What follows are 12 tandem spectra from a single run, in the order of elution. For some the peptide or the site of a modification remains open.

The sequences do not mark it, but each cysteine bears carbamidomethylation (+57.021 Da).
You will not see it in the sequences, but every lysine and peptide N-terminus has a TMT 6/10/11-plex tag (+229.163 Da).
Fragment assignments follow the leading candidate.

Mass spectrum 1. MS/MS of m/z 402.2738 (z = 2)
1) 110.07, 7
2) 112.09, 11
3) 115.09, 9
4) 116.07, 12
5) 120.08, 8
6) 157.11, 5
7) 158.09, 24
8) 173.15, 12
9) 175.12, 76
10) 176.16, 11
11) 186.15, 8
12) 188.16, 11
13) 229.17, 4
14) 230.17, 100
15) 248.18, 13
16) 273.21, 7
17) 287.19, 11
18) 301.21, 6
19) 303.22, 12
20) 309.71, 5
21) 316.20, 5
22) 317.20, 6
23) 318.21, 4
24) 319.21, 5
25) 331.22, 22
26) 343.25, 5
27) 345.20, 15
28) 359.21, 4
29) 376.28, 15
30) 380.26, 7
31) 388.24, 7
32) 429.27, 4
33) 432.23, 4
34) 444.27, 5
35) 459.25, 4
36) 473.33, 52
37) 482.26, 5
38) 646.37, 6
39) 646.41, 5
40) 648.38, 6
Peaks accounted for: none made
Ranked matches: no confident match

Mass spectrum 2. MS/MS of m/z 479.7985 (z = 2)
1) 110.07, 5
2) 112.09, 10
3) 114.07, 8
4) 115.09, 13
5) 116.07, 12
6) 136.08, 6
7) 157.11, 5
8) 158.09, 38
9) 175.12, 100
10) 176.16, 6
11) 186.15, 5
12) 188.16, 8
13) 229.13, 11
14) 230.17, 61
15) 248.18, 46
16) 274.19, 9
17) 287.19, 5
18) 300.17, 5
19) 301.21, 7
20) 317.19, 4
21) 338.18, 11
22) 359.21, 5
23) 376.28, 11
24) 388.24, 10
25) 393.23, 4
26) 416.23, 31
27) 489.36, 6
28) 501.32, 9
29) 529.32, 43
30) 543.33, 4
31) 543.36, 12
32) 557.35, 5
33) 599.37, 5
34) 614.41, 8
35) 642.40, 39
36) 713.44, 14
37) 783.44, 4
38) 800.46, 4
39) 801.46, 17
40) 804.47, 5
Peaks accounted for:
175.12  y1 +R
317.19  y3 +AA
543.36  y5 +LL
301.21  b1 +A
416.23  b2 +D
529.32  b3 +L
642.40  b4 +L
713.44  b5 +A
157.11  y1-H2O
158.09  y1-NH3
229.13  y2-NH3
300.17  y3-NH3
388.24  a2
501.32  a3
614.41  a4
112.09  immonium R-NH3
230.17  cleaved tag
Ranked matches:
* ADLLAAR (confidence 0.65)
* DALLAAR (confidence 0.05)
* DALIAAR (confidence 0.05)

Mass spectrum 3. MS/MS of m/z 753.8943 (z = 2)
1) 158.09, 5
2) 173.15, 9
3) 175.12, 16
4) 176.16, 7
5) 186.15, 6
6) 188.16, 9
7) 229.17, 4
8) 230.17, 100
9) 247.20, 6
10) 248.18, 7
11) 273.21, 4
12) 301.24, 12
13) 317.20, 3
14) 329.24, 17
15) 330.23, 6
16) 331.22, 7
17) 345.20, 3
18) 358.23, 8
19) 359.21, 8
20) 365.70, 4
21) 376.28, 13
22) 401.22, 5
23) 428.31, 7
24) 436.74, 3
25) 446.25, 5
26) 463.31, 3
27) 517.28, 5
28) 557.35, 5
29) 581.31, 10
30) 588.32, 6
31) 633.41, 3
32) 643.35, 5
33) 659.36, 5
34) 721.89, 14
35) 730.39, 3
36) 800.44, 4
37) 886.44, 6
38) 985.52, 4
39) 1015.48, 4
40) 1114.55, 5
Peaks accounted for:
175.12  y1 +R
329.24  b1 +V
428.31  b2 +V
557.35  b3 +E
800.44  b6 +GGE
985.52  b9 +AGG
158.09  y1-NH3
643.35  y7-CH4SO
886.44  y10-CH4SO
1015.48  y11-CH4SO
1114.55  y12-CH4SO
301.24  a1
721.89  p-CH4SO^2
230.17  cleaved tag
Ranked matches:
* VVEGGEAGGLSM[+15.9949]R (confidence 0.90)
Molecular formula: C59[13C]4H108N17[15N]O22S
Calculated monoisotopic mass: 1505.7711 Da
Matched intensity: 57%
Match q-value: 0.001

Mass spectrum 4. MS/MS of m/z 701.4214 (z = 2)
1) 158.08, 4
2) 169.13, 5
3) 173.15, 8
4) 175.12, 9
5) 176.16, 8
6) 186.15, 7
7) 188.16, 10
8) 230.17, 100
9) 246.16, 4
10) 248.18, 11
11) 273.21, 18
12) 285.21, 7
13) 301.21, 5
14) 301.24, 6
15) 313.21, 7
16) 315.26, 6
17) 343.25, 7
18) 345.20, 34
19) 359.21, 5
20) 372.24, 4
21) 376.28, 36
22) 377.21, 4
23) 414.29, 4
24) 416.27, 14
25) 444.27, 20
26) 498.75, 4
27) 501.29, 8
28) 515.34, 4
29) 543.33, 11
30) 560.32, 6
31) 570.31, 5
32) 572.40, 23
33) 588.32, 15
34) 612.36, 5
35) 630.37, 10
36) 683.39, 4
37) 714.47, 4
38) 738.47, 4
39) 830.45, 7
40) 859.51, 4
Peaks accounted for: none made
Ranked matches: none found

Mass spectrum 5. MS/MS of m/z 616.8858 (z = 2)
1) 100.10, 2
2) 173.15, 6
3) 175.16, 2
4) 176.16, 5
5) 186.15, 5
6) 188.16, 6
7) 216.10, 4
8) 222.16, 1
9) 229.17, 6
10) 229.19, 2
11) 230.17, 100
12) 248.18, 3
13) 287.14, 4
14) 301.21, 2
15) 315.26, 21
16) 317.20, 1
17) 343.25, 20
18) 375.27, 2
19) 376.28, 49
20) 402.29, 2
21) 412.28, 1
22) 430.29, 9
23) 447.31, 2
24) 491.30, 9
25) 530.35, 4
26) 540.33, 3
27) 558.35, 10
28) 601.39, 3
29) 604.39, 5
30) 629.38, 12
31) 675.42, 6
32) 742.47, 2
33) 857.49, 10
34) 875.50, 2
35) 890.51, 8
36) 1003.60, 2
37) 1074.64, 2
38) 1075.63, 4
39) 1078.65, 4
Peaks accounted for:
376.28  y1 +K
491.30  y2 +D
604.39  y3 +I
675.42  y4 +A
890.51  y6 +SQ
343.25  b1 +I
430.29  b2 +S
558.35  b3 +Q
629.38  b4 +A
742.47  b5 +I
857.49  b6 +D
412.28  b2-H2O
540.33  b3-H2O
315.26  a1
402.29  a2
530.35  a3
601.39  a4
216.10  SQ internal
287.14  SQA internal
230.17  cleaved tag
Ranked matches:
* ISQAIDK (confidence 0.90)
Molecular formula: C49[13C]8H99N11[15N]2O16
Calculated monoisotopic mass: 1231.7542 Da
Matched intensity: 83%
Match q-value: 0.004

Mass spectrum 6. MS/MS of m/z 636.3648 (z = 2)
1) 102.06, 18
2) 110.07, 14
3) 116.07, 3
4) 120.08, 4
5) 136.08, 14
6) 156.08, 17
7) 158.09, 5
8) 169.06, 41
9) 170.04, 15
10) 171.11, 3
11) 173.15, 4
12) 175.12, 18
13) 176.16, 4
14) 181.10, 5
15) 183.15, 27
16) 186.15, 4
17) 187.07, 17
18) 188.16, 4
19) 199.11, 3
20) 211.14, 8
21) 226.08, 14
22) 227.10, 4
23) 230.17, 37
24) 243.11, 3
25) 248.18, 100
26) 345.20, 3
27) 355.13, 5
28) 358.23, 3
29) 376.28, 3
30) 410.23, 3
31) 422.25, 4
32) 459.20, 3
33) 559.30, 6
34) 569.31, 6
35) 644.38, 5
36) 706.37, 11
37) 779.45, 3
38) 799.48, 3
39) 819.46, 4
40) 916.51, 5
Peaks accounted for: none made
Ranked matches: none found

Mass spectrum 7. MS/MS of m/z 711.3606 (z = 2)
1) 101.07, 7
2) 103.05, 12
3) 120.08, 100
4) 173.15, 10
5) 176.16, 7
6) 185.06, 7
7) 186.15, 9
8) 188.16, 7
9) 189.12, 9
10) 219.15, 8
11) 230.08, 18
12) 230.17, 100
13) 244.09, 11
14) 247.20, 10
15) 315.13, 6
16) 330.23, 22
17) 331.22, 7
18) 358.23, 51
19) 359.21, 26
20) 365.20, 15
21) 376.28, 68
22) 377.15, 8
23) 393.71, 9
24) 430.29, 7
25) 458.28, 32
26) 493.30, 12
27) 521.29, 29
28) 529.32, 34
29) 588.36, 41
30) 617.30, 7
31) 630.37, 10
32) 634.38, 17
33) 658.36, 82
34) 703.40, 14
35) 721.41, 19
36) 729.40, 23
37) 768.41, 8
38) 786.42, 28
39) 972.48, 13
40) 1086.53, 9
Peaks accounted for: none made
Ranked matches: no peptide assigned

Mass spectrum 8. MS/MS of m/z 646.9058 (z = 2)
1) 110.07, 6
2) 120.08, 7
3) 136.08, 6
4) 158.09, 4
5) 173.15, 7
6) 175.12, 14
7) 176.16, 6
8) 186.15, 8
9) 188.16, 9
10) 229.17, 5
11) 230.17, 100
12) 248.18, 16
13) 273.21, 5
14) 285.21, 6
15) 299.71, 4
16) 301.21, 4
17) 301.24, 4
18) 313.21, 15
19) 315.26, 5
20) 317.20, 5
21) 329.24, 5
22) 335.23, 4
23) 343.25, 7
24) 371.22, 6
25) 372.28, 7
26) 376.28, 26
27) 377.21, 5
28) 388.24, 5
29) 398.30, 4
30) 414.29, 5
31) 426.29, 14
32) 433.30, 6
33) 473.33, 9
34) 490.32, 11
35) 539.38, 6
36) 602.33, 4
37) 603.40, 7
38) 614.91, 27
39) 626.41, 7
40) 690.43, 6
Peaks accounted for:
376.28  y1 +K
433.30  y2 +G
490.32  y3 +G
603.40  y4 +L
690.43  y5 +S
377.21  b1 +M[+15.9949]
426.29  b2-CH4SO
539.38  b3-CH4SO
626.41  b4-CH4SO
614.91  p-CH4SO^2
230.17  cleaved tag
Ranked matches:
* M[+15.9949]ILSLGGK (confidence 0.90)
Molecular formula: C52[13C]8H107N11[15N]2O15S
Calculated monoisotopic mass: 1291.7939 Da
Matched intensity: 53%
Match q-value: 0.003

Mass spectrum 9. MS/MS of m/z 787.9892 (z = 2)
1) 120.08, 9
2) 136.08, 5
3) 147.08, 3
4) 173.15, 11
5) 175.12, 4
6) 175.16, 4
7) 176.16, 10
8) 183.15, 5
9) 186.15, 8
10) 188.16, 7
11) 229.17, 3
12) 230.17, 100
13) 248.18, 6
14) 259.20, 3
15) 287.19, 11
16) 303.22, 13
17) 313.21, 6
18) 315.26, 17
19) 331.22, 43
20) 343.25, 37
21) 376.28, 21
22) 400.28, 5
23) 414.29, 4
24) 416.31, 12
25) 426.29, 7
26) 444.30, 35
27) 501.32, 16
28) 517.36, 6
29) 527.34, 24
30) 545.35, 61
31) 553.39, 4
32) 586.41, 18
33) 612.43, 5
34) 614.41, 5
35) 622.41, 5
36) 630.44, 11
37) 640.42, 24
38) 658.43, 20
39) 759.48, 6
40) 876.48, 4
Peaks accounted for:
376.28  y1 +K
586.41  y3 +PL
343.25  b1 +L
414.29  b2 +A
876.48  b6
315.26  a1
120.08  immonium F
230.17  cleaved tag
Ranked matches:
* LANNSFIPLK (confidence 0.65)

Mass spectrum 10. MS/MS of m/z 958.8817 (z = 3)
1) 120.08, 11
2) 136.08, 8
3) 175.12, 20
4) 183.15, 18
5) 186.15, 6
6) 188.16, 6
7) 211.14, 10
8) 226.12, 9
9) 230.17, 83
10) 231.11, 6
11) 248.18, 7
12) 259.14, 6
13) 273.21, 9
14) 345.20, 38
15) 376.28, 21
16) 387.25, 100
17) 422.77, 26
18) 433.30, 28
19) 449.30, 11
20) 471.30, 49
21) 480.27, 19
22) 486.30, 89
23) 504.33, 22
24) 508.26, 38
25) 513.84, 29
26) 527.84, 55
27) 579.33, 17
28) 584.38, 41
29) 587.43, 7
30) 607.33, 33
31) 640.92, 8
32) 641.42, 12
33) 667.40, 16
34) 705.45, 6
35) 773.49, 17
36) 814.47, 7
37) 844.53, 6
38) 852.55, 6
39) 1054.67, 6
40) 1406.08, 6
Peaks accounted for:
175.12  y1 +R
486.30  y4 +PIT
345.20  b1 +D
508.26  b2 +Y
607.33  b3 +V
259.14  y2-NH3
480.27  a2
579.33  a3
226.12  PAG internal
852.55  PQIGVK internal
136.08  immonium Y
230.17  cleaved tag
Ranked matches:
* DYVPQIGVKPAGSVGYAIDPITR (confidence 0.60)

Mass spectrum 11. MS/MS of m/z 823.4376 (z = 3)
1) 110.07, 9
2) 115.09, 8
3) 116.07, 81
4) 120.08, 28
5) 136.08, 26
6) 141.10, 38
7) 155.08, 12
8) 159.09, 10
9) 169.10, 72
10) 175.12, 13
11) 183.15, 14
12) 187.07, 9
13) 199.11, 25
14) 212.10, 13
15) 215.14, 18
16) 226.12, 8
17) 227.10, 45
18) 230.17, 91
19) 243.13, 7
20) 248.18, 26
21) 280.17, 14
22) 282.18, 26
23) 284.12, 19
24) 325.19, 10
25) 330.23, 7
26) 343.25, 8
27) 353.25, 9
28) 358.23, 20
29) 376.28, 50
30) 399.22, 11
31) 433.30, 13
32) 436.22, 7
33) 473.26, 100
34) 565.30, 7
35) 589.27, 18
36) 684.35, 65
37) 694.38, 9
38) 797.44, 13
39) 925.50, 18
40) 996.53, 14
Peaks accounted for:
116.07  y1 +P
215.14  y2 +V
358.23  b1 +Q
473.26  b2 +D
684.35  b4 +PN
797.44  b5 +L
925.50  b6 +Q
996.53  b7 +A
330.23  a1
226.12  GPA internal
282.18  PAL internal
284.12  PEG internal
325.19  PNL internal
565.30  PEGPAL internal
230.17  cleaved tag
Ranked matches:
* QDPNLQAPEPEGPALGEPALVP (confidence 0.90)
Molecular formula: C107[13C]4H175N26[15N]O36
Calculated monoisotopic mass: 2467.2798 Da
Matched intensity: 50%
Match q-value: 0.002

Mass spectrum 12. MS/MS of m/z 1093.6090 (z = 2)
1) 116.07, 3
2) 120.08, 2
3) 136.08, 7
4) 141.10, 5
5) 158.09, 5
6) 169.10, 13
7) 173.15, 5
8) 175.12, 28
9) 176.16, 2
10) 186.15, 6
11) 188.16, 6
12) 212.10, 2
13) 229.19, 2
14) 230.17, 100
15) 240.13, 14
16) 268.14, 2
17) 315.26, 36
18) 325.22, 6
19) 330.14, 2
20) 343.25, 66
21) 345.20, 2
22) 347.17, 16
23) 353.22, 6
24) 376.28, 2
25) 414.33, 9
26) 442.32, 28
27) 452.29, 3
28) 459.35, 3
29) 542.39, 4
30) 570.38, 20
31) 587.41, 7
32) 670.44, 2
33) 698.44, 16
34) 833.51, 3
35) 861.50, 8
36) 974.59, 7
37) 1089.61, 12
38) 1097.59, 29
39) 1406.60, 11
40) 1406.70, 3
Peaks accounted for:
175.12  y1 +R
347.17  y3 +GD
1097.59  y11
343.25  b1 +L
442.32  b2 +V
570.38  b3 +Q
698.44  b4 +Q
861.50  b5 +Y
974.59  b6 +L
1089.61  b7 +D
158.09  y1-NH3
330.14  y3-NH3
315.26  a1
414.33  a2
542.39  a3
670.44  a4
833.51  a5
141.10  PA-CO internal
169.10  PA internal
240.13  PAA internal
353.22  PAAI internal
452.29  PAAIV internal
136.08  immonium Y
230.17  cleaved tag
Ranked matches:
* LVQQYLDPAAIVVAEGDR (confidence 0.98)
Molecular formula: C95[13C]4H161N24[15N]O30
Calculated monoisotopic mass: 2185.1946 Da
Matched intensity: 87%
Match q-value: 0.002
Species: Emiliania huxleyi

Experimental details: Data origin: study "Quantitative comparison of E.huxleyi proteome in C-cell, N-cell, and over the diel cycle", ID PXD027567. The sample was prepared from Emiliania huxleyi. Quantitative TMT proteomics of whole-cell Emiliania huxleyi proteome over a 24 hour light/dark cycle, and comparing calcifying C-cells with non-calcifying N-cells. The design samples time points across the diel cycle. The digesting enzyme was trypsin. The mass spectrometer used was Q Exactive HF, with HCD as the fragmentation method.